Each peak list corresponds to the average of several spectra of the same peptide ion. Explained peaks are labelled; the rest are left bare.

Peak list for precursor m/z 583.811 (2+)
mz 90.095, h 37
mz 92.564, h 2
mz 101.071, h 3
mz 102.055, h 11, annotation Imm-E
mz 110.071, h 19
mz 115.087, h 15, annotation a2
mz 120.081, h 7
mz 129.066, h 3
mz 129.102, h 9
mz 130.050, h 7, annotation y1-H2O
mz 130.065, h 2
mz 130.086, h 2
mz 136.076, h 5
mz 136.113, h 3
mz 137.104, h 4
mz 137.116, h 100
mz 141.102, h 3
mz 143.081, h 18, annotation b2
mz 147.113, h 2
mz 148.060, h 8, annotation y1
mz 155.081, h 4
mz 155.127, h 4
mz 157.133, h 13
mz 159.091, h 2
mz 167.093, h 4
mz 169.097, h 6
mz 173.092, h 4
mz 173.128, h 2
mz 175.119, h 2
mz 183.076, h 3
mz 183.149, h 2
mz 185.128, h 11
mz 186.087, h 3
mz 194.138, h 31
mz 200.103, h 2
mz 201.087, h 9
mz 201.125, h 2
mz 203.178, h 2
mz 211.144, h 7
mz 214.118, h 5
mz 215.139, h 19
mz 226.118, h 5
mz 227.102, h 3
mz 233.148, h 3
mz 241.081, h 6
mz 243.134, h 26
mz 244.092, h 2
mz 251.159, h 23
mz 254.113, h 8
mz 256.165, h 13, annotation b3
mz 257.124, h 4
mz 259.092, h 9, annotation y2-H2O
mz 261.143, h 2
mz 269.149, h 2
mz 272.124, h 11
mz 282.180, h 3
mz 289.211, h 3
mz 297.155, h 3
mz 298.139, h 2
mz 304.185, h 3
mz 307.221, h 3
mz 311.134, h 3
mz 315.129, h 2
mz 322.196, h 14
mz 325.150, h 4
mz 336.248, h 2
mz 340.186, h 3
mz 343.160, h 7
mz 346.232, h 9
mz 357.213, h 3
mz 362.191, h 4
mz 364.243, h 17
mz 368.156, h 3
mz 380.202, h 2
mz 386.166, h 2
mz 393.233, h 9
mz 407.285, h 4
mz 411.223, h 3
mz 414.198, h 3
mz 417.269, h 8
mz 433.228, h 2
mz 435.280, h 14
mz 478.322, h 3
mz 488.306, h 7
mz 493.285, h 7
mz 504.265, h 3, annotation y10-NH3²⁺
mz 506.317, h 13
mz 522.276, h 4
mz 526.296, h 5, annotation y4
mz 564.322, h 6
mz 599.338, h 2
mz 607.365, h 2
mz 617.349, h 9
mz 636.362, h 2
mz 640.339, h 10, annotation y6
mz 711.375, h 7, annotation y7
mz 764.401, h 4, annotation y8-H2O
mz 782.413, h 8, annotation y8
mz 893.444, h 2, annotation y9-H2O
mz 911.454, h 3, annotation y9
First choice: AAIEAAGGK(+8)IEE (99%)
Monoisotopic mass: 1165.6070 Da | Cleavages seen: 7 of 11 | From protein: Large ribosomal subunit protein uL15 (rplO, P02413) | Location: 133-144 | Organism: Escherichia coli

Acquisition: The biological source of the sample is Escherichia coli. Ion dissociation was performed by HCD.